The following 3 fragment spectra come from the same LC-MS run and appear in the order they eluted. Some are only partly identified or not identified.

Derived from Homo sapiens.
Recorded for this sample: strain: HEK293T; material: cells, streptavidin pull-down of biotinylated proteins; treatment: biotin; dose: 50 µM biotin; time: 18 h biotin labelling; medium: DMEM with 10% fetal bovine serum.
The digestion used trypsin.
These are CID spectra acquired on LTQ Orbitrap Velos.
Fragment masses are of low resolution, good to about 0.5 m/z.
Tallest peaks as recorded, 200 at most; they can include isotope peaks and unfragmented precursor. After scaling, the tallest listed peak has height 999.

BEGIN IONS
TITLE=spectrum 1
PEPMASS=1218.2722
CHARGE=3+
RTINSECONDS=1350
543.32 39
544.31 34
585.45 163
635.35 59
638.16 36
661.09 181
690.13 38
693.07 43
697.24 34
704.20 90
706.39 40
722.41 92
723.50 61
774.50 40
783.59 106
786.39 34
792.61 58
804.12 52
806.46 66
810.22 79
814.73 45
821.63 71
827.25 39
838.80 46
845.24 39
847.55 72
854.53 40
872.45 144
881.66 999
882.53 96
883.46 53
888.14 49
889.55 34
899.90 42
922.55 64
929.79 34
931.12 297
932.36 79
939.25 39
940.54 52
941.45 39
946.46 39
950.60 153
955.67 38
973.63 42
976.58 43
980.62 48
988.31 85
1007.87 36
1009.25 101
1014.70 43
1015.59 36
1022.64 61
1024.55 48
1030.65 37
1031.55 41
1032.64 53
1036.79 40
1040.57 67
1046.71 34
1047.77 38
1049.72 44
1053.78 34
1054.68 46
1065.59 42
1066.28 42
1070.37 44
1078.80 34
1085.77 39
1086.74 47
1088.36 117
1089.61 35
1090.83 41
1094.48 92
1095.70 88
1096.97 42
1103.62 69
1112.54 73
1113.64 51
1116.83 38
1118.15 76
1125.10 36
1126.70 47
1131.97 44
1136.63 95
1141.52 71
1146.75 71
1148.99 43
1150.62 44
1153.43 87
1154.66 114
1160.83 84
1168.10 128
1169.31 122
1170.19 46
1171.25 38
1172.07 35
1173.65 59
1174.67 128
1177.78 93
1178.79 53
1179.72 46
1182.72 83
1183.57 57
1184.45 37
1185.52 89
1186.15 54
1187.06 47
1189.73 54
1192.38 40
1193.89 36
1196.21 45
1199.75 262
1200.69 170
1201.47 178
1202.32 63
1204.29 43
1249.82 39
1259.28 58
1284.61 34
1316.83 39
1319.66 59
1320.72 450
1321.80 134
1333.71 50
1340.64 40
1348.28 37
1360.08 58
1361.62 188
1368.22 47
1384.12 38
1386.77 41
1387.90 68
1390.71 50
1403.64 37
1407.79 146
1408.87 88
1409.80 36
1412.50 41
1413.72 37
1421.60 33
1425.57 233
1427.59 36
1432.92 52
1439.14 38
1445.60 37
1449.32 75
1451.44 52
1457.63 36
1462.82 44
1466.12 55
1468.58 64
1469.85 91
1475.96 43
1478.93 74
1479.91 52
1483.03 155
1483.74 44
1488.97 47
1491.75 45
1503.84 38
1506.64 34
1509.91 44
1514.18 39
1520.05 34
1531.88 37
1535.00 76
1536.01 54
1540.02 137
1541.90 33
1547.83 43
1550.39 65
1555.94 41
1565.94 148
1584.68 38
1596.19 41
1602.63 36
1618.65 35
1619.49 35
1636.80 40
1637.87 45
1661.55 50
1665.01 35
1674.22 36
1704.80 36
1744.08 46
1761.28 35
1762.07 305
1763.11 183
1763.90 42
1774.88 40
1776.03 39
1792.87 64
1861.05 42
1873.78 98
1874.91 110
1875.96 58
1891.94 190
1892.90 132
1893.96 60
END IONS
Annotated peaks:
585.45	y5
661.09	y12^2+
722.41	y6
783.59	y15^2+
821.63	y7
881.66	y17^2+
931.12	y18^2+
950.60	y8
1009.25	y20^2+
1049.72	y9
1088.36	b23^2+
1094.48	y22^2+
1136.63	y10
1168.10	y23^2+
1319.66	b14
1320.72	y12
1321.80	y12 M+1
1361.62	y27^2+
1407.79	y13
1408.87	y13 M+1
1425.57	y29^2+
1478.93	y14
1479.91	y14 M+1
1483.03	y30^2+
1540.02	y31^2+
1565.94	y15
1636.80	b17
1637.87	b17 M+1
1665.01	y16
1762.07	y17
1792.87	b19
1861.05	y18
1891.94	b20
1892.90	b20 M+1
Hits:
#1 GAGFNQNN[Deamidated]GAGSENFGLGVVPVSASPSSVEVHPVLEK (0.80)
#2 GAGFNQNNGAGSEN[Deamidated]FGLGVVPVSASPSSVEVHPVLEK (0.10)
Same sequence; the site is what is uncertain.

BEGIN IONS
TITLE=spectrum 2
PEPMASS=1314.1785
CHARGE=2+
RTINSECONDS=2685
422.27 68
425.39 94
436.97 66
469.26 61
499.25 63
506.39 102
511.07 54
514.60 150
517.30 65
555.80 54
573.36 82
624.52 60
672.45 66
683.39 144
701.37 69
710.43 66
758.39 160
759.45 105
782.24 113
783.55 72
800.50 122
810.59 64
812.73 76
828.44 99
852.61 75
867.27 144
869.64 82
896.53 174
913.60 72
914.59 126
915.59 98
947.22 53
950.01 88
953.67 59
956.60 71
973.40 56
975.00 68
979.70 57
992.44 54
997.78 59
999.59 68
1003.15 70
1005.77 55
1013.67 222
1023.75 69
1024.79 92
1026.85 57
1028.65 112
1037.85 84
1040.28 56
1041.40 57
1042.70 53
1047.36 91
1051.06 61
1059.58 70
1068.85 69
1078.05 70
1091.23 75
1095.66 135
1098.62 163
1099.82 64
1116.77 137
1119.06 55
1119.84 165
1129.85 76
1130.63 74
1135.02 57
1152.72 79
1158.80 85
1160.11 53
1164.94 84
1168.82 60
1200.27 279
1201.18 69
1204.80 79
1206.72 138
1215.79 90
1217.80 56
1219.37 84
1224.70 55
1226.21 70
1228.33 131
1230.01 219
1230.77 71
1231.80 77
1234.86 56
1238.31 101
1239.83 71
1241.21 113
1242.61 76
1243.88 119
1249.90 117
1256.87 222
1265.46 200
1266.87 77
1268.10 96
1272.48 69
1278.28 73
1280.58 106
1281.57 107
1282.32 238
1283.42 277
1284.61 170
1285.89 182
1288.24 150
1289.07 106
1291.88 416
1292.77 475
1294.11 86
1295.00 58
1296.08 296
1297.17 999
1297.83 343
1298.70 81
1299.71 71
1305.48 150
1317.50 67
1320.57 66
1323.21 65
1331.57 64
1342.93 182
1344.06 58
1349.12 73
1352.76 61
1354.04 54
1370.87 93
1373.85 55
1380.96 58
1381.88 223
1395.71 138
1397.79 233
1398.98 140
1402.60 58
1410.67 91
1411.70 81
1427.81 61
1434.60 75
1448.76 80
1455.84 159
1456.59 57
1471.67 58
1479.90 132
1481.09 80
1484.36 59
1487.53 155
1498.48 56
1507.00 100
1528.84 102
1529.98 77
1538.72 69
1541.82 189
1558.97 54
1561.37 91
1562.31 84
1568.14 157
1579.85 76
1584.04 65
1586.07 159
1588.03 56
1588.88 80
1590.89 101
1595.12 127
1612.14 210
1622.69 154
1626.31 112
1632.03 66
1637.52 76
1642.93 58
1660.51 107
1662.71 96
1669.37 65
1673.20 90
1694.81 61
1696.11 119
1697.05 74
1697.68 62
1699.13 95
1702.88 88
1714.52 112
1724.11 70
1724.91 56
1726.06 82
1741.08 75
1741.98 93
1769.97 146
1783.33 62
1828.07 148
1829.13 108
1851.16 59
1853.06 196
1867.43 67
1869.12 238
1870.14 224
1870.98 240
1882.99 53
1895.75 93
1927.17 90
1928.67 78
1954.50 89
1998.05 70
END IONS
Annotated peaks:
514.60	b4
517.30	y4
573.36	a5
683.39	b6-NH3
758.39	y7
869.64	y8-H2O
896.53	b8-NH3
913.60	b8
914.59	y16^2+
1013.67	a9 or y18^2+
1023.75	b9-H2O
1024.79	b9-NH3
1098.62	b10
1099.82	b10 M+1
1266.87	b11-H2O
1342.93	y12
1344.06	y12 M+1
1397.79	b12
1398.98	b12 M+1
1528.84	y13
1529.98	y13 M+1
1586.07	y14
1612.14	b14
1828.07	y16
1829.13	y16 M+1
1851.16	b16-H2O
1869.12	b16
1870.14	b16 M+1
1927.17	y17
Hits:
#1 RVEESVVNQGWITLQEAGINLDR via the M+1 peak (0.40)

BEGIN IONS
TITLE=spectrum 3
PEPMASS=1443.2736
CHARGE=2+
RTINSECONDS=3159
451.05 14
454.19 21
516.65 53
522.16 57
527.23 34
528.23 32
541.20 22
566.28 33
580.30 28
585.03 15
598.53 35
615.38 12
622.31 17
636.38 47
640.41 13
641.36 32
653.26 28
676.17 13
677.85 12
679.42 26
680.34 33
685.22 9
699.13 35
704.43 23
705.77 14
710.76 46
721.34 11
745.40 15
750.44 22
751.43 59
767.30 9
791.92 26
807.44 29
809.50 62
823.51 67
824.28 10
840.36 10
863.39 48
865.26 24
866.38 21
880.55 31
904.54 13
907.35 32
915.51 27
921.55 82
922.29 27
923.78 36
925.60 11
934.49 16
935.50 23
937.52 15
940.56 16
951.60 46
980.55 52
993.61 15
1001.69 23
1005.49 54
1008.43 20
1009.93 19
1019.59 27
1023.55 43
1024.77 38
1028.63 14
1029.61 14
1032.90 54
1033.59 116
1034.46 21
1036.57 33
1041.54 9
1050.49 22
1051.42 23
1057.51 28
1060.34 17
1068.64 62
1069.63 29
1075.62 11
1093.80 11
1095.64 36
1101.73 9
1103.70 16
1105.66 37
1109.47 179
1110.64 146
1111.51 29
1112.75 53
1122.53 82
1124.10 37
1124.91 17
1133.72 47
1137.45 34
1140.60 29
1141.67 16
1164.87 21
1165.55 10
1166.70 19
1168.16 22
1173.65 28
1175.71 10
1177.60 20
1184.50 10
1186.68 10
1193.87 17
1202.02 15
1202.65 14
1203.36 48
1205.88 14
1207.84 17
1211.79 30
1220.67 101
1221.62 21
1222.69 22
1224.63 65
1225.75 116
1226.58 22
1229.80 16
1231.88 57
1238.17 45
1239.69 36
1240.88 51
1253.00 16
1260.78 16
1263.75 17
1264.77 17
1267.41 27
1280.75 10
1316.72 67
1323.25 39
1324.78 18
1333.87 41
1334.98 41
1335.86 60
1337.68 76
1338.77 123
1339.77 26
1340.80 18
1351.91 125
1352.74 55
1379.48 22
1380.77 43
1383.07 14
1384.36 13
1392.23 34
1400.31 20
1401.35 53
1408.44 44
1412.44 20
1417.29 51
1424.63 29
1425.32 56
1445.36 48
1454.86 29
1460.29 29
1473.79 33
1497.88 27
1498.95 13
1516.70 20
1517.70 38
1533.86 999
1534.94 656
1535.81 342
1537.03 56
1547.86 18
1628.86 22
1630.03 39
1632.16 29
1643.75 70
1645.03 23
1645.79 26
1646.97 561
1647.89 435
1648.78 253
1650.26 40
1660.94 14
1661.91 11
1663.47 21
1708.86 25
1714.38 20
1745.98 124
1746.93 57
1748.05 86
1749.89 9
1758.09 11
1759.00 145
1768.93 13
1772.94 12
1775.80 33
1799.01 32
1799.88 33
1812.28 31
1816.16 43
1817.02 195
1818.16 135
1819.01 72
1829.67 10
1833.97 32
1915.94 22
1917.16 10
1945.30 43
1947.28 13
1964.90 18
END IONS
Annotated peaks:
636.38	b6-NH3
679.42	y5
750.44	b7-H2O
751.43	b7-NH3
921.55	y7
951.60	b10-H2O
1068.64	b11
1069.63	b11 M+1
1109.47	y9
1110.64	y9 M+1
1122.53	b12-NH3
1220.67	b13-H2O
1224.63	y10
1333.87	b14-H2O
1334.98	b14-H2O M+1
1337.68	y11
1351.91	b14
1352.74	b14 M+1
1533.86	y13
1534.94	y13 M+1
1646.97	y14
1647.89	y14 M+1
1745.98	y15
1746.93	y15 M+1
1748.05	a18
1759.00	b18-NH3
1799.01	y16-H2O
1799.88	y16-H2O M+1
1817.02	y16
1818.16	y16 M+1
Hits:
#1 QILGQLDGGSVAVLPVIDSTNQYLLDR via the M+1 peak (0.55)
#2 QILGQLDGGSVAVLPVIDSTN[Deamidated]QYLLDR (0.15)
#3 QILGQLDGGSVAVLPVIDSTNQ[Deamidated]YLLDR (0.05)